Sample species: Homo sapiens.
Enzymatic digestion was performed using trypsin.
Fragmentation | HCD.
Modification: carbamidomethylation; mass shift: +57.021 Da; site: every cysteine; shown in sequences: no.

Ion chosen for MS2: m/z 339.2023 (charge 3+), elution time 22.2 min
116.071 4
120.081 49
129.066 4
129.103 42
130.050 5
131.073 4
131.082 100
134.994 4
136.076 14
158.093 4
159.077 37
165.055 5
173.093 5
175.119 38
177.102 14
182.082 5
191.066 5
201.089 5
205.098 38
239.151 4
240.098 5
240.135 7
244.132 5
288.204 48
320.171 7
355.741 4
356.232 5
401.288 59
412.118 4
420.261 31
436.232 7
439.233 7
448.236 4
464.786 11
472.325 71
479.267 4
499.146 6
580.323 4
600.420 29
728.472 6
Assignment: SAEQKAIIR - almost certain
Modified residues: none | Error: +2.8 ppm | Share of listed intensity explained: 63% | Bonds covered: 7 of 8 | From protein: E3 ubiquitin-protein ligase RNF43 (RNF43, Q68DV7) | Organism: Homo sapiens | Neutral mass: 1014.585 Da | Order not shown by the fragments: E3-Q4
Fragment assignments:
m/z 131.082: a2
m/z 472.325: y4
m/z 401.288: y3
m/z 288.204: y2
m/z 175.119: y1
m/z 159.077: b2
m/z 420.261: y7-H2O(2+)
m/z 600.420: y5
m/z 464.786: y8(2+)
m/z 173.093: int(AE-CO)
m/z 356.232: y6-NH3(2+)
m/z 201.089: int(AE)
m/z 158.093: y1-NH3